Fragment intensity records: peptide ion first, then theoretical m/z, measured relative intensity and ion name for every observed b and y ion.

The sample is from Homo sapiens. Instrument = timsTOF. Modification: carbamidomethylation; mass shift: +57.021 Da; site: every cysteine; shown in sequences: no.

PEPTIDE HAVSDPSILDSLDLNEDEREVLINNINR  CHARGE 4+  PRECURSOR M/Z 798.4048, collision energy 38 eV
mz 289.16 intens 7 y2
mz 304.15 intens 13 b6++
mz 308.17 intens 11 b3
mz 315.67 intens 7 y5++
mz 347.66 intens 18 b7++
mz 395.20 intens 27 b4
mz 402.25 intens 6 y3
mz 404.20 intens 9 b8++
mz 428.75 intens 4 y7++
mz 460.75 intens 33 b9++
mz 478.29 intens 8 y8++
mz 510.23 intens 65 b5
mz 516.29 intens 14 y4
mz 518.26 intens 11 b10++
mz 561.77 intens 14 b11++
mz 607.28 intens 18 b6
mz 618.32 intens 4 b12++
mz 620.86 intens 4 y10++
mz 630.33 intens 38 y5
mz 675.83 intens 9 b13++
mz 685.38 intens 35 y11++
mz 694.32 intens 100 b7
mz 732.37 intens 11 b14++
mz 742.89 intens 10 y12++
mz 743.42 intens 40 y6
mz 789.39 intens 20 b15++
mz 807.40 intens 95 b8
mz 807.42 intens 11 y13++
mz 853.92 intens 8 b16++
mz 856.50 intens 52 y7
mz 864.44 intens 8 y14++
mz 920.48 intens 9 b9
mz 920.98 intens 32 y15++
mz 955.57 intens 12 y8
mz 978.49 intens 39 y16++
mz 1035.03 intens 27 y17++
mz 1035.51 intens 15 b10
mz 1078.55 intens 24 y18++
mz 1084.61 intens 4 y9
mz 1118.52 intens 8 b20++
mz 1122.54 intens 4 b11
mz 1136.06 intens 83 y19++
mz 1168.06 intens 12 b21++
mz 1192.61 intens 20 y20++
mz 1224.60 intens 5 b22++
mz 1235.63 intens 4 b12
mz 1249.15 intens 6 y21++
mz 1292.66 intens 7 y22++
mz 1350.65 intens 3 b13
mz 1369.75 intens 3 y11
mz 1395.18 intens 8 b25++

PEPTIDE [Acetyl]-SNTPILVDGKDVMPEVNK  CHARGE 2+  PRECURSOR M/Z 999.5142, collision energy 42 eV
mz 261.16 intens 64 y2
mz 586.32 intens 80 y5
mz 717.36 intens 62 y6
mz 882.46 intens 64 b8
mz 1231.60 intens 56 y11
mz 1412.71 intens 100 b13
mz 1443.75 intens 26 y13

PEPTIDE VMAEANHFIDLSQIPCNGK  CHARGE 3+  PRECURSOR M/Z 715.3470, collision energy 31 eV
mz 231.12 intens 66 b2
mz 507.25 intens 91 b9++
mz 564.76 intens 100 b10++
mz 575.26 intens 87 y5
mz 616.28 intens 44 b6
mz 621.30 intens 93 b11++
mz 664.82 intens 63 b12++
mz 688.34 intens 47 y6
mz 753.33 intens 37 b7
mz 816.40 intens 87 y7
mz 903.44 intens 44 y8
mz 957.46 intens 74 y17++
mz 1013.49 intens 72 b9
mz 1128.51 intens 25 b10
mz 1131.55 intens 43 y10

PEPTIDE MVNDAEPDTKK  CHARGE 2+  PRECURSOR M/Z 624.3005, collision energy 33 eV
mz 231.12 intens 26 b2
mz 275.21 intens 41 y2
mz 345.16 intens 34 b3
mz 376.26 intens 31 y3
mz 460.19 intens 55 b4
mz 491.28 intens 32 y4
mz 531.22 intens 18 b5
mz 588.34 intens 100 y5
mz 660.27 intens 25 b6
mz 717.38 intens 69 y6
mz 757.32 intens 29 b7
mz 788.41 intens 80 y7
mz 903.44 intens 70 y8
mz 1017.48 intens 82 y9
mz 1116.55 intens 24 y10